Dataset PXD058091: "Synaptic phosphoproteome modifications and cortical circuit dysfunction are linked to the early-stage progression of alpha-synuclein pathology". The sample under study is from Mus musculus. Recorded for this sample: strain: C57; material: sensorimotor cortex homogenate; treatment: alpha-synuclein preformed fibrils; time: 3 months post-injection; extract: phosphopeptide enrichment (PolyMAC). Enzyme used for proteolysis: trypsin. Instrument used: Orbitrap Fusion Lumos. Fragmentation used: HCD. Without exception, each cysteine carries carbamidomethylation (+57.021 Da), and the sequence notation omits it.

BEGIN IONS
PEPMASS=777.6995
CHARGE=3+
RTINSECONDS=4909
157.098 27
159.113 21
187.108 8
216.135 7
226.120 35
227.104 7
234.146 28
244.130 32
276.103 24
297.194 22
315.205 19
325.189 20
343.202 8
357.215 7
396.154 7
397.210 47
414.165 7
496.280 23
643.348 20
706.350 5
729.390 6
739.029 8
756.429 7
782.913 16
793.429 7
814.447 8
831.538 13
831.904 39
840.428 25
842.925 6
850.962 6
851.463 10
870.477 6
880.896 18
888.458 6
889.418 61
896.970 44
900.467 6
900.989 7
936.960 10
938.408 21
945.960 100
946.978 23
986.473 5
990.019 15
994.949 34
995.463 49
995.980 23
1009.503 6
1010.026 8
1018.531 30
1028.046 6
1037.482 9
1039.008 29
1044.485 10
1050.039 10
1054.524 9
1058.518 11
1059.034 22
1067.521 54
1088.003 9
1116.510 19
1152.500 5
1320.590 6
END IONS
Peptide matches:
#1 VGSVLDSRVS(+79.97)VDS(+79.97)NLFVYSK	0.95
Modifications: phosphorylation on S10 and phosphorylation on S13
Calculated monoisotopic mass: 2330.0597 Da
Precursor error: +7.3 ppm
Explained intensity: 62%
Cleavages seen: 15 of 19
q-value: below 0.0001
Source protein: DmX-like protein 2 (Dmxl2, Q8BPN8)
Position in protein: 1132-1151
Observed mass: 2330.077 Da
Residues whose order the peaks leave open: S7-R8, V9-V11, S19-K20
Explained peaks: 234.15 y2, 397.21 y3, 496.28 y4, 643.35 y5, 756.43 y6, 870.48 y7, 1037.48 y8, 1152.50 y9, 880.90 y14++, 938.41 y15++, 994.95 y16++, 1044.49 y17++, 1088.00 y18++, 1116.51 y19++, 157.10 b2, 244.13 b3, 343.20 b4, 814.45 b8, 1054.52 y9-H3PO4, 1320.59 y11-H3PO4, 831.90 y14-H3PO4++, 889.42 y15-H3PO4++, 945.96 y16-H3PO4++, 1039.01 y18-H3PO4++, 1067.52 y19-H3PO4++, 226.12 b3-H2O, 325.19 b4-H2O, 216.14 a3, 315.21 a4, 159.11 SV-CO internal, 187.11 SV internal, 357.22 GSVL internal